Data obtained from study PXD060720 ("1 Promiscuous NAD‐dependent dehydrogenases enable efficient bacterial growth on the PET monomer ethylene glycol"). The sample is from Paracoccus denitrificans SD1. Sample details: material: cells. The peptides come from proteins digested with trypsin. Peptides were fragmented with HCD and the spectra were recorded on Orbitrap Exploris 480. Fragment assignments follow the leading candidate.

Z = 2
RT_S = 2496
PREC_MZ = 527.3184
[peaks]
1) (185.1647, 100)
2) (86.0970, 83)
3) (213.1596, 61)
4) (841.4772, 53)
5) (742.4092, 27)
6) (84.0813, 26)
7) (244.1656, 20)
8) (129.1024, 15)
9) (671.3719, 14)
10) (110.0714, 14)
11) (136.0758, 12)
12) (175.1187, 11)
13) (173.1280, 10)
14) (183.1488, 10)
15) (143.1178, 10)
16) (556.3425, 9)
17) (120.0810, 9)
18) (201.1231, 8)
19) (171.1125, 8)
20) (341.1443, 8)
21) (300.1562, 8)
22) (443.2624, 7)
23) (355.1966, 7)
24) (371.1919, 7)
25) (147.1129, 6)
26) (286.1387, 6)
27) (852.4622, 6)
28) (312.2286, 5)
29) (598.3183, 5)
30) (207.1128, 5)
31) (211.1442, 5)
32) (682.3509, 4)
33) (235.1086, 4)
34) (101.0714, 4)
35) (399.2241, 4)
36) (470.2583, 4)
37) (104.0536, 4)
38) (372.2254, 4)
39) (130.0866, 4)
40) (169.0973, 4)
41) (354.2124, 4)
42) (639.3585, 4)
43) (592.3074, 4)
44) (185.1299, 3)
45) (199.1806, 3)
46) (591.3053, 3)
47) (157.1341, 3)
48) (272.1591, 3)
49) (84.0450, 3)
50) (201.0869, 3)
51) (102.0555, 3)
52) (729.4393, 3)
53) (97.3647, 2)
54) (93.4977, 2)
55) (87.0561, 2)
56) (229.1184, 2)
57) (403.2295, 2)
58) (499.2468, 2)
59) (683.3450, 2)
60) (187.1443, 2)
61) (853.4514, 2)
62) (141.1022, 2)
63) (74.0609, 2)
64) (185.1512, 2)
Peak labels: a2 = 185.1647; imm L/I = 86.0970; b2 = 213.1596; y8 = 841.4772; y7 = 742.4092; imm K-17 = 84.0813; y2 = 244.1656; y1-18 = 129.1024; y6 = 671.3719; internal VA-28 = 143.1178; y5 = 556.3425; internal DL-28 = 201.1231; internal VA = 171.1125; internal ADL = 300.1562; y4 = 443.2624; y3-17 = 355.1966; internal ADLA = 371.1919; y1 = 147.1129; internal VAD = 286.1387; b3 = 312.2286; imm Q = 101.0714; internal IVAD = 399.2241; y3 = 372.2254; y1-17 = 130.0866; y3-18 = 354.2124; internal LA = 185.1299; internal LA-28 = 157.1341; imm Q-17 = 84.0450; internal DL = 229.1184
Sequences that fit:
  VIVADLAQPK (confidence 0.99)
Modified residues: none
Monoisotopic mass: 1052.6230 Da
Error: -0.7 ppm
Share of listed intensity explained: 76%
Bond coverage: 8 of 9
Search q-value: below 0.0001
From protein: Alcohol dehydrogenase GroES domain protein (Pden_2163, A1B411)
Residues: 193-202
Observed mass: 1052.622 Da
Residues whose order the peaks leave open: V1-I2